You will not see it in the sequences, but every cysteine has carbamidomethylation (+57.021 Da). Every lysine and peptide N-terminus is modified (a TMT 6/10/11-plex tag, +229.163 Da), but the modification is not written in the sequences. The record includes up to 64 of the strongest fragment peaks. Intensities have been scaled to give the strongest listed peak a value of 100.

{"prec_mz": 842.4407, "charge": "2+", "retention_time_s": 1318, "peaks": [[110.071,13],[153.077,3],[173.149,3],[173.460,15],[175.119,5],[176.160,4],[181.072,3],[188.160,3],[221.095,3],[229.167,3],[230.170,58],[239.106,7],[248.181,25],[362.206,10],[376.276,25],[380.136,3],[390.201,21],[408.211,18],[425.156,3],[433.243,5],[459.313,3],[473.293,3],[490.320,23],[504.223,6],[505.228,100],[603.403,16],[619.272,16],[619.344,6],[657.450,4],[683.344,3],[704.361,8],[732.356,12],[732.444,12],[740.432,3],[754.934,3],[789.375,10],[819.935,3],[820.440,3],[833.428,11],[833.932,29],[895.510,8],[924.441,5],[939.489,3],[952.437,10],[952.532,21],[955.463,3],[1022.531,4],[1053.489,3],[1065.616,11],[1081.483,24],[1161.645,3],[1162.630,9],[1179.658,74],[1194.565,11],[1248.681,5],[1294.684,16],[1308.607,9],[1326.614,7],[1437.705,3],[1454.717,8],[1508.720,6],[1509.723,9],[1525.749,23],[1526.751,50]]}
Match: CN[Deamidated]NLGYEINK (almost certain)
Mods: deamidation on N2; From protein: Lipoprotein lipase (LPL, P06858); Residues: 310-319; Neutral mass: 1682.867 Da; Residues the ladder does not order: none
Fragment ions: 505.228: b2 | 1179.658: y8 | 230.170: tag ion | 833.932: precursor-NH3++ | 376.276: y1 | 1081.483: b7 | 490.320: y2 | 390.201: b1 | 952.532: y6 | 619.272: b3 | 1294.684: y9 | 603.403: y3 | 732.444: y4 | 732.356: b4 | 1065.616: y7 | 1194.565: b8 | 789.375: b5 | 362.206: a1 | 952.437: b6 | 1162.630: y8-NH3 | 1308.607: b9 | 704.361: a4 | 895.510: y5 | 924.441: a6 | 473.293: y2-NH3 | 1161.645: y8-H2O | 1053.489: a7

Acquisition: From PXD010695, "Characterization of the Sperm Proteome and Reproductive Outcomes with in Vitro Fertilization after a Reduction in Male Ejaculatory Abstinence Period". The sample was obtained from Homo sapiens. The proteins underwent trypsin digestion. Fragmentation was carried out by HCD, with Orbitrap Fusion as the instrument.